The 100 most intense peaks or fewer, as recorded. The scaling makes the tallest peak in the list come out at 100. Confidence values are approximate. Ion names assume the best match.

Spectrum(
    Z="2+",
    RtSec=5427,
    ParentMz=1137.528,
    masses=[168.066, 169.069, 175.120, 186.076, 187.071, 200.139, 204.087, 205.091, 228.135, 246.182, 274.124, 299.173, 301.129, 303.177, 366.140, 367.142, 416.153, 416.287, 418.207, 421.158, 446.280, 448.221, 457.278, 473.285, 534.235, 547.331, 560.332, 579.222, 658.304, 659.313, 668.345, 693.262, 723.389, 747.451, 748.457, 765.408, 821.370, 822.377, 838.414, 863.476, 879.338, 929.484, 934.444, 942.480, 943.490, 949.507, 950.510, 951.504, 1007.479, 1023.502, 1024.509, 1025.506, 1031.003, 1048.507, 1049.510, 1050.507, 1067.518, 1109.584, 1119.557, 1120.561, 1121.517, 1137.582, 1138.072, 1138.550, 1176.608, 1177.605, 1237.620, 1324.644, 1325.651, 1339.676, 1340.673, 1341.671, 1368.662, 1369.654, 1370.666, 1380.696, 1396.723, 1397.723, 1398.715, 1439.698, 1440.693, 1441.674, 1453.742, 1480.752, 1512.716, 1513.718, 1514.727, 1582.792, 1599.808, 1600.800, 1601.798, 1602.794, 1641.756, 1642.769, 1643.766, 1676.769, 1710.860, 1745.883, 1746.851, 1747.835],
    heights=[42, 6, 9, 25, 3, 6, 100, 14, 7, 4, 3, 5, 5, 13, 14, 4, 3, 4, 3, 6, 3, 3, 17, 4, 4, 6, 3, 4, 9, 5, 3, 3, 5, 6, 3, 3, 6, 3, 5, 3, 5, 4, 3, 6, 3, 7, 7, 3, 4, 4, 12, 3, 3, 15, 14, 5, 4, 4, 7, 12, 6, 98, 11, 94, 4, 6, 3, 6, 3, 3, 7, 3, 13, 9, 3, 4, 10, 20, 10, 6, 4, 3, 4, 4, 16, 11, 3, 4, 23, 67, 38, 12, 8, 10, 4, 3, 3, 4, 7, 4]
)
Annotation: 1368.662 [y12], 303.177 [y2], 1642.769 [y15 iso1], 175.120 [y1], 1369.654 [y12 iso1], 1641.756 [y15], 821.370 [y15^2], 421.158 [b3], 942.480 [y8], 1439.698 [y13], 534.235 [b4], 1643.766 [y15 iso2], 1440.693 [y13 iso1], 473.285 [y4], 943.490 [y8 iso1], 1370.666 [y12 iso2], 274.124 [b2]
Best match: LC(+57.02)M(+15.99)LVSDAPEEAPAWDAVQR (prob. 90%)
Chemical formula: C97H152N26O33S2
Explained intensity: 10%
Cleavages seen: 10 of 19
Source protein: Nucleoporin Nup133/Nup155-like N-terminal domain-containing protein (A0A8R2R3M0)
Position in protein: 910-929
Precursor neutral mass: 2273.041 Da
Order not shown by the fragments: L1-C2, S6-D7, P9-A12, P13-D16, A17-V18

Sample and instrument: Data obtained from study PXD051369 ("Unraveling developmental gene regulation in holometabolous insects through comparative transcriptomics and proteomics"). Species of origin: Bombyx mori. Sample details: material: whole animal; time: pupa, day 3 post-pupation; stage: pupa. Digestion: trypsin. Acquisition details: instrument Orbitrap Exploris 480, fragmentation HCD.